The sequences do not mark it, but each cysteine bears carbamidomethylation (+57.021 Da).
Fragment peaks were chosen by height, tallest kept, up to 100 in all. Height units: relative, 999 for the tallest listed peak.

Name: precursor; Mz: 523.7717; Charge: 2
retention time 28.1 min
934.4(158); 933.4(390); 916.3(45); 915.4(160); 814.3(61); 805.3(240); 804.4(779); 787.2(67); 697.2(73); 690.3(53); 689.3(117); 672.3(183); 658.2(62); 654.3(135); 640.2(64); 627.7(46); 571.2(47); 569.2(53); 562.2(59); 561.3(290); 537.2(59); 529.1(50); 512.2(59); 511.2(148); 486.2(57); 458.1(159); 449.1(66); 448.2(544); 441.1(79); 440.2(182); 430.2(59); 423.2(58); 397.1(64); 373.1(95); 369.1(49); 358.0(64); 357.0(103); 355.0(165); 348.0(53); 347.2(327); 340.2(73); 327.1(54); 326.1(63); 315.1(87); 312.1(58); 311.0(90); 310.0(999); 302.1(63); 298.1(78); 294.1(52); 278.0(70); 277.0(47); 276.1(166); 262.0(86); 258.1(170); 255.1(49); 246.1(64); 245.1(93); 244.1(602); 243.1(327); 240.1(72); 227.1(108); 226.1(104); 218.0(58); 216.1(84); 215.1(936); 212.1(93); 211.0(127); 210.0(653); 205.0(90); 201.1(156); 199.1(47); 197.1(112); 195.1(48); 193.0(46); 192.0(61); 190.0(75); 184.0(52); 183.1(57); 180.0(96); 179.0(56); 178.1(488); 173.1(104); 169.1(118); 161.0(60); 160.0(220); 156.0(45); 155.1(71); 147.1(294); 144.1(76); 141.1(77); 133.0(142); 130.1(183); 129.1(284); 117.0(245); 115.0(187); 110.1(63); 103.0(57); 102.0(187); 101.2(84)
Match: LEDQLTAEK [99%]
Molecular formula: C44H75N11O18
Error: -0.3 ppm
Explained intensity: 39%
Backbone bonds with an ion: 8 of 8
Order taken from the database: none
Fragment matches:
129.1,y1-H2O
147.1,y1
215.1,a2
243.1,b2
258.1,y2-H2O
276.1,y2
340.2,b3-H2O
347.2,y3
430.2,y4-H2O
448.2,y4
449.1,y4 isotope
486.2,b4
561.3,y5
562.2,y5 isotope
571.2,a5
672.3,y6-NH3 or a6
689.3,y6
690.3,y6 isotope
804.4,y7
805.3,y7 isotope
915.4,y8-H2O
933.4,y8
934.4,y8 isotope

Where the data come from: Protease: trypsin. MS2 fragmentation method: HCD. Low-resolution MS/MS; allow 0.5 m/z on fragment masses.